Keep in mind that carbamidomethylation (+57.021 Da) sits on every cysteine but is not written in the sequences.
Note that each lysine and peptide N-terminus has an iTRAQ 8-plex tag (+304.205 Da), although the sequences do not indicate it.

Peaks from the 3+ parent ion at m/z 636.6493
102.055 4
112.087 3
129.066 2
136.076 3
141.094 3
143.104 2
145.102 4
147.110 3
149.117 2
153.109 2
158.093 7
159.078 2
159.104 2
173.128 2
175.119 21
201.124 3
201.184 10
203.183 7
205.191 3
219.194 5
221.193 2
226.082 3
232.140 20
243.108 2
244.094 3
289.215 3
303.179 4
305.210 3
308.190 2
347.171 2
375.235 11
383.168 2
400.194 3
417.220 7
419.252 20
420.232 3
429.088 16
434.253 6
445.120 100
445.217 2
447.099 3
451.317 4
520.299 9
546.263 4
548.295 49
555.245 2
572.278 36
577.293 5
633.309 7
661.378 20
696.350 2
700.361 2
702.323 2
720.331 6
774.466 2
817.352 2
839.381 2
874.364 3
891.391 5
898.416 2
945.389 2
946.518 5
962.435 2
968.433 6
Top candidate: NELLGDAGNSSENQR
Confidence in the match: confident
Competing matches: -
Elemental formula: C69[13C]7H126N25[15N]O31 | Matched intensity: 40% | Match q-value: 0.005 | Stretches of unproven order: G5-D6, G8-N9
Ion assignments:
- 175.119: y1
- 303.179: y2
- 417.220: y3
- 546.263: y4
- 633.309: y5
- 720.331: y6
- 891.391: y8
- 962.435: y9
- 419.252: b1
- 548.295: b2
- 661.378: b3
- 774.466: b4
- 946.518: b6
- 158.093: y1-17
- 400.194: y3-17
- 702.323: y6-18
- 817.352: y7-17
- 874.364: y8-17
- 945.389: y9-17
- 520.299: a2
- 243.108: internal AGN
- 244.094: internal GDA
- 102.055: imm. E
- 112.087: imm. R-17
- 305.210: whole tag

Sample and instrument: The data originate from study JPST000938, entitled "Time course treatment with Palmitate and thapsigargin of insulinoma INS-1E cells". The biological source of the sample is Rattus rattus. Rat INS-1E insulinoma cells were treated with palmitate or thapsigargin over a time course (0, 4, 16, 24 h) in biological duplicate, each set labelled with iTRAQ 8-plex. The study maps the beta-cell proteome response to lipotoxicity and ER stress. Experimental condition: material: INS-1E insulinoma cells; strain: INS-1E. Proteins were subjected to digestion with trypsin. Instrument and fragmentation method: LTQ Orbitrap Velos, HCD.